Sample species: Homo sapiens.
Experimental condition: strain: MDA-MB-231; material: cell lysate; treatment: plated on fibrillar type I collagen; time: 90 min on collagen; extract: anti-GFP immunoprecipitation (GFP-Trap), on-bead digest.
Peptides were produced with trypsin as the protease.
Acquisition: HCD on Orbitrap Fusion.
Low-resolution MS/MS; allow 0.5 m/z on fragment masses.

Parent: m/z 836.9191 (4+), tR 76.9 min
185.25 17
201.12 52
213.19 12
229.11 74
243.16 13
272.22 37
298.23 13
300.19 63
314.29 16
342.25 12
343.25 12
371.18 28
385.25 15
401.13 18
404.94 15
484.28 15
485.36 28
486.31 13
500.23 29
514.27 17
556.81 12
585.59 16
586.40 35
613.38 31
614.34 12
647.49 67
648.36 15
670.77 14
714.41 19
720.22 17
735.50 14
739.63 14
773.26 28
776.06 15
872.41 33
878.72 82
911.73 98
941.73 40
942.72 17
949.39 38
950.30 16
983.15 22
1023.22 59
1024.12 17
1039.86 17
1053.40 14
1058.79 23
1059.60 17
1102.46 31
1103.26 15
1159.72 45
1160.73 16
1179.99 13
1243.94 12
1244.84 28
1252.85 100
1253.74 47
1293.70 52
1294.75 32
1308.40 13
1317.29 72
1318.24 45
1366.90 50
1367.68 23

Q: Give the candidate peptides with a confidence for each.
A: VEAAEIVEGEDSAYSVRFVPQEMGPHTVAVK (99%)

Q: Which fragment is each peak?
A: 1252.85: y23++; 911.73: y25+++; 878.72: y24+++; 229.11: b2; 1317.29: y24++; 647.49: y12++; 300.19: b3; 1023.22: y18++; 1293.70: y12; 201.12: a2; 1366.90: y25++; 1159.72: y21++; 941.73: y17++; 949.39: y26+++; 272.22: a3; 1294.75: y12 isotope; 1102.46: y20++; 613.38: b6; 500.23: b5; 371.18: b4; 1058.79: y19++; 1039.86: y29+++; 776.06: b15++; 404.94: y8++; 1308.40: y24-H2O++; 614.34: b6 isotope

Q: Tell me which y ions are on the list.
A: y8, y12, y17, y18, y19, y20, y21, y23, y24, y25, y26 and y29.